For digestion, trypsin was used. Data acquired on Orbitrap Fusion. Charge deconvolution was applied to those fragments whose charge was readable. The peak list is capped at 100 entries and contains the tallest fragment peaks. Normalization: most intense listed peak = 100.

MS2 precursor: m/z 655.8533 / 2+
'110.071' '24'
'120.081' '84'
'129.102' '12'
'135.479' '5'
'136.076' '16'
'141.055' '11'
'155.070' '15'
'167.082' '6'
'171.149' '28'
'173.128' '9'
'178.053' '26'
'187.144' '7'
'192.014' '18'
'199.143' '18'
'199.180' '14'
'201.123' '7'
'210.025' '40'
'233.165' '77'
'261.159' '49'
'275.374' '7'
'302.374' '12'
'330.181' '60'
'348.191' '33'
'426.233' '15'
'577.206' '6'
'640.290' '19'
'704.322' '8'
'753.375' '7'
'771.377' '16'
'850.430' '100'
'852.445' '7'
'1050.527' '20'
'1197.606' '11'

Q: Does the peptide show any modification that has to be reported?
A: No, none.

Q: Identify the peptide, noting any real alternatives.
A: {"IFSLPITNYDK": "99%"}

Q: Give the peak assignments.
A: 640.290 y5, 753.375 y6, 850.430 y7, 1050.527 y9, 1197.606 y10, 261.159 b2, 348.191 b3, 129.102 y1-H2O, 330.181 b3-H2O, 233.165 a2, 173.128 int(SL-CO), 201.123 int(SL), 426.233 int(PITN), 704.322 int(PITNYD), 120.081 imm(F), 136.076 imm(Y)

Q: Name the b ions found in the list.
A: b2 and b3.